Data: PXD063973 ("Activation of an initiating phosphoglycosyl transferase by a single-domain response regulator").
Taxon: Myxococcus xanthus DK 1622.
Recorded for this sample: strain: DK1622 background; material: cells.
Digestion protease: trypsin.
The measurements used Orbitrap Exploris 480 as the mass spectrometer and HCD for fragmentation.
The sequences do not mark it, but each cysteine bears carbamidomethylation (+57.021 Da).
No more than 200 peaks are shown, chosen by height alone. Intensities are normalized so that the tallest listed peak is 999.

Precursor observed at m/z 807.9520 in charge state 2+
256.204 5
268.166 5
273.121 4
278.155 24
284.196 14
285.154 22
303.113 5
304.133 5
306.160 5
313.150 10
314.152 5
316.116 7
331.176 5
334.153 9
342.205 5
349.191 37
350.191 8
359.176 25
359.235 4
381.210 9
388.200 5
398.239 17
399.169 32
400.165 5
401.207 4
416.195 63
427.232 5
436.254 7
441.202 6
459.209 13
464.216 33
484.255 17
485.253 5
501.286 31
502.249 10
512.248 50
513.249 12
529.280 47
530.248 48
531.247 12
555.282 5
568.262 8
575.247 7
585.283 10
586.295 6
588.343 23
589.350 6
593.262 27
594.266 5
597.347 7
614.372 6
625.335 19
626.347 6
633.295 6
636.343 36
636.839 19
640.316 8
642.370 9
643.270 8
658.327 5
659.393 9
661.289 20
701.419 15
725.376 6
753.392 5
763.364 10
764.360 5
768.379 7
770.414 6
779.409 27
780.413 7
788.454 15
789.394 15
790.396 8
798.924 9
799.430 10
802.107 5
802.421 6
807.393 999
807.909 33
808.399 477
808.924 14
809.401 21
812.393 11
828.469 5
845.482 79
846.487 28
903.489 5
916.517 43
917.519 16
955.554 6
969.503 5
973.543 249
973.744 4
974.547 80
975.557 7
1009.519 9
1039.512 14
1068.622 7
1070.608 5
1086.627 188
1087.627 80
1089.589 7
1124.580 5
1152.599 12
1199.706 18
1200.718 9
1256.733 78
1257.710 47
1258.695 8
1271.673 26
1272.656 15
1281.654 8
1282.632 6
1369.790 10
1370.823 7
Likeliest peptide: MNIGIIGAGSIGATLAR
Conf.: near certain
Runners-up: -
Modifications: none | Molecular formula: C69H123N21O21S | Share of listed intensity explained: 36% | Cleavages seen: 11 of 16 | Taxon: Myxococcus xanthus | Measured neutral mass: 1613.889 Da | Stretches of unproven order: M1-N2, G12-T14, L15-R17
Identified fragments:
359.235 y3
588.343 y6
701.419 y7
788.454 y8
845.482 y9
916.517 y10
973.543 y11
1086.627 y12
1199.706 y13
1256.733 y14
1369.790 y15
359.176 b3
416.195 b4
529.280 b5
642.370 b6
770.414 b8
828.469 y9-NH3
1068.622 y12-H2O
399.169 b4-NH3
512.248 b5-NH3
625.335 b6-NH3
753.392 b8-NH3
331.176 a3
388.200 a4
501.286 a5
614.372 a6
799.430 prec-NH3^2
284.196 int. IGI
285.154 int. NIG
398.239 int. NIGI
513.249 b5-NH3 iso1
589.350 y6 iso1
846.487 y9 iso1
917.519 y10 iso1
974.547 y11 iso1
975.557 y11 iso2
1087.627 y12 iso1
1200.718 y13 iso1